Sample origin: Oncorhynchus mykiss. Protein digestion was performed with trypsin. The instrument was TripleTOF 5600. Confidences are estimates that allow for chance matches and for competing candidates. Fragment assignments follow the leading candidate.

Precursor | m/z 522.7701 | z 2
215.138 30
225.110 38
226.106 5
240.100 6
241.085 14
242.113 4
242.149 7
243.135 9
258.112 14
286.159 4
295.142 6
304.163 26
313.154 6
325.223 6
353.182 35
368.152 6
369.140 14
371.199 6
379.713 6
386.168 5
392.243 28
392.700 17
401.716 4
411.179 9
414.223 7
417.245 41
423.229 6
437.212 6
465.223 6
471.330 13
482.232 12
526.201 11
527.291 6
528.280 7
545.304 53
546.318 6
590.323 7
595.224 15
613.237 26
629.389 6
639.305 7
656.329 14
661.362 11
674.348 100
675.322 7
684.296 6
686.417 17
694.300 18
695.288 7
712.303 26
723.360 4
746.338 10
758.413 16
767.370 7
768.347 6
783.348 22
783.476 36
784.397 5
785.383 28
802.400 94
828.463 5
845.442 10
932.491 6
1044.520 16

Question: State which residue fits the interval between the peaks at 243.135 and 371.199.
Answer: The separation is 128.064, consistent with glutamine (Q) at residue mass 128.059.

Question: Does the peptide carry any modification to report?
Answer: No modification to report.

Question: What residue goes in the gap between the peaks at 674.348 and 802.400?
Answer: The distance between the peaks is 128.052, which fits the residue mass of glutamine (Q), 128.059.

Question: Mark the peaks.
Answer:
a2 215.14
LQ internal 242.15
b2 243.14
y2 304.16
b3-H2O 353.18
b3 371.20
QEQ internal 386.17
y6-H2O^2 392.70
y3 417.25
b4-H2O 482.23
y4-H2O 527.29
y4-NH3 528.28
y4 545.30
y5-H2O 656.33
y5 674.35
b6-H2O 723.36
y6-H2O 784.40
y6-NH3 785.38
y6 802.40

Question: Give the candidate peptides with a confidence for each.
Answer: ELQEQLER (almost certain, 98%)

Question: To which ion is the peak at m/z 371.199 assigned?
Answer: The ion b3 accounts for m/z 371.199: the first 3 residues (ELQ), charge 1+.

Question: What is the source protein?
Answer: Ezrin a (A0A8K9UGX6), residues 364 to 371 (not unique: other genes encoding it, 1).